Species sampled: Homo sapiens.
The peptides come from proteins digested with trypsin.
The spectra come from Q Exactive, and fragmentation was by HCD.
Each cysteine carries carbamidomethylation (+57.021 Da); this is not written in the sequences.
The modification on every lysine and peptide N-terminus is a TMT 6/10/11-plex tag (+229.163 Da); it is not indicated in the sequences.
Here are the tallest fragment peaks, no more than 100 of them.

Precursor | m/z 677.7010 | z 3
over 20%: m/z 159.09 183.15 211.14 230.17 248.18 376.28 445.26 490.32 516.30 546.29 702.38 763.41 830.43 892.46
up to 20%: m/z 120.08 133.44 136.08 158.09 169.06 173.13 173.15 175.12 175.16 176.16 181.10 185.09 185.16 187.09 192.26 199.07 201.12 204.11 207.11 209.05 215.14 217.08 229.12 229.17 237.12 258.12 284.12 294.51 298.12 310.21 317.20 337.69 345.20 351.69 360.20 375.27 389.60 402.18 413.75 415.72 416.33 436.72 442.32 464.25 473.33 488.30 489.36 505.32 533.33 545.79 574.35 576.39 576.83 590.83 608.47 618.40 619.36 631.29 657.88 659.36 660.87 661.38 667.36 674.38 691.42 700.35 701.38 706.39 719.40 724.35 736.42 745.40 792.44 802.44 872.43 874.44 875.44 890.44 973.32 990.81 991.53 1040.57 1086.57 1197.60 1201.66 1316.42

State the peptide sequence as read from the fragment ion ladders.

Neutral mass 2030.081 Da (precursor m/z 677.7010, 3+).

Take water plus a proton (19.018) as the start and read the y series from the C-terminus:
y1 376.28: +357.26 = K(+229.16)
y2 490.32: +114.04 = N
y3 619.36: +129.04 = E
y4 706.39: +87.03 = S
y5 763.41: +57.02 = G
y6 892.46: +129.05 = E
y7 991.53: +99.07 = V
y9 1201.66: +210.13 = possibly L/I + P (order not shown)
From the last y ion to the whole peptide (MH+): 829.43 = unidentified residues

b series, N-terminal end first, starting from the mass of a proton (1.007):
b1 317.20: +316.19 = S with the terminal +229.16
b2 445.26: +128.06 = Q
b3 516.30: +71.04 = A
b4 702.38: +186.08 = W
b5 830.43: +128.05 = Q
b7 1040.57: +210.14 = possibly L/I + P (order not shown)

Reading, N- to C-terminus: SQAWQ[gap 210.14]VEGSENK (unresolved stretches are given as masses).

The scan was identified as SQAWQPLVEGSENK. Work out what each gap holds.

210.14: PL, 210.137 by calculation
Whole peptide: calculated 2030.084 Da, measured 2030.081.

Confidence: 0.99
Peak annotations: 830.43 b5 | 516.30 b3 | 230.17 tag ion | 376.28 y1 | 702.38 b4 | 763.41 y5 | 159.09 Imm-W | 892.46 y6 | 490.32 y2 | 211.14 internal PL | 445.26 b2 | 183.15 internal PL-CO | 706.39 y4 | 488.30 a3 | 802.44 a5 | 619.36 y3 | 674.38 a4 | 991.53 y7 | 1201.66 y9 | 317.20 b1 | 1040.57 b7 | 310.21 internal PLV | 875.44 y6-NH3 | 229.12 internal VE | 874.44 y6-H2O | 745.40 y5-H2O | 201.12 internal VE-CO | 217.08 internal SE | 199.07 internal SE-H2O | 258.12 internal AW